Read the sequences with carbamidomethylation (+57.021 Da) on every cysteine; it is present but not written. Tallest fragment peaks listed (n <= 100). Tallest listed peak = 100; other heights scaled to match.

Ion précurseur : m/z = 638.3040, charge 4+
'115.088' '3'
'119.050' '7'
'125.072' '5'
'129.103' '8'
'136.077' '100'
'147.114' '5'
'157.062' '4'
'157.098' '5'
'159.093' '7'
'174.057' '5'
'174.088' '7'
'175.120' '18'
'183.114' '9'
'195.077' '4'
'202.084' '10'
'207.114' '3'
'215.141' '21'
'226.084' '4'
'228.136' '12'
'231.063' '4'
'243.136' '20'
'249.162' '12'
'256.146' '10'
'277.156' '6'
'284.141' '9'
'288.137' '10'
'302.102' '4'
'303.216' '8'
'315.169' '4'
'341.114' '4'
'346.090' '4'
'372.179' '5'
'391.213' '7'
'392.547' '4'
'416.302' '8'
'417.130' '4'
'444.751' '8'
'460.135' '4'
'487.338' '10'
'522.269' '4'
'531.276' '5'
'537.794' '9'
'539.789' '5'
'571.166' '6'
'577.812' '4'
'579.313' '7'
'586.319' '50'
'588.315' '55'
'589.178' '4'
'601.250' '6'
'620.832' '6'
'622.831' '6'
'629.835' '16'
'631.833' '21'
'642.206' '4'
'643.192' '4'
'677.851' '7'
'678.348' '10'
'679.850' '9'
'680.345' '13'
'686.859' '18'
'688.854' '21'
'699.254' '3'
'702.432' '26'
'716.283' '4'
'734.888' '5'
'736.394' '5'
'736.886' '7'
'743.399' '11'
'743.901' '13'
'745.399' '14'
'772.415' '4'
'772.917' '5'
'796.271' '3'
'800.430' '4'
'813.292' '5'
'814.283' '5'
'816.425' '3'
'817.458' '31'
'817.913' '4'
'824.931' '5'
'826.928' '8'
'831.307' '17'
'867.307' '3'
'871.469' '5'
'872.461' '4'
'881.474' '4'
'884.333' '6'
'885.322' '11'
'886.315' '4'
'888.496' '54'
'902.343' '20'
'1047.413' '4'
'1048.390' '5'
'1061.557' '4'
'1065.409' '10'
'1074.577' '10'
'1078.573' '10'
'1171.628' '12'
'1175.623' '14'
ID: LEENDDDAYLNSPWADNTALKR
Confidence: very high, 99%
Chemical formula: C109H164N30O41; Calculated mass: 2549.1670 Da; Mass error: +7.8 ppm; Intensity explained: 67%; Protein match: Cilia- and flagella-associated protein 298 (CFAP298, P57076); Protein positions: 256-277; Species: Homo sapiens; Measured neutral mass: 2549.187 Da
Assigned peaks: 136.077 [immonium Y], 888.496 [y8], 586.319 [y10^2], 817.458 [y7], 702.432 [y6], 215.141 [a2], 243.136 [b2], 902.343 [b8], 175.120 [y1], 686.859 [y12^2], 831.307 [b7], 629.835 [y11^2], 743.901 [y13^2 M+1], 1171.628 [y10], 249.162 [internal YL-CO], 228.136 [internal LN], 885.322 [b8-NH3], 743.399 [y13^2], 256.146 [internal PW-CO], 678.348 [y12-NH3^2], 1065.409 [b9], 1074.577 [y9], 487.338 [y4], 202.084 [internal NS], 284.141 [internal PW], 537.794 [y9^2], 416.302 [y3], 444.751 [y8^2], 303.216 [y2], 174.088 [internal NS-CO], 159.093 [immonium W], 391.213 [y10^3], 677.851 [y12-H2O^2], 601.250 [b5], 277.156 [internal YL], 884.333 [b8-H2O], 620.832 [y11-H2O^2], 871.469 [y8-NH3], 734.888 [y13-NH3^2], 372.179 [b3], 1048.390 [b9-NH3], 824.931 [y14^2], 813.292 [b7-H2O], 814.283 [b7-NH3], 716.283 [b6], 315.169 [internal LNS], 231.063 [internal DD], 346.090 [internal DDD], 800.430 [y7-NH3], 302.102 [internal DDA], 417.130 [internal DDDA], 460.135 [internal NDDD], 816.425 [y14-NH3^2], 699.254 [b6-NH3]

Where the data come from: Species of origin: Homo sapiens. Proteins were digested with trypsin. MS2 fragmentation method: HCD.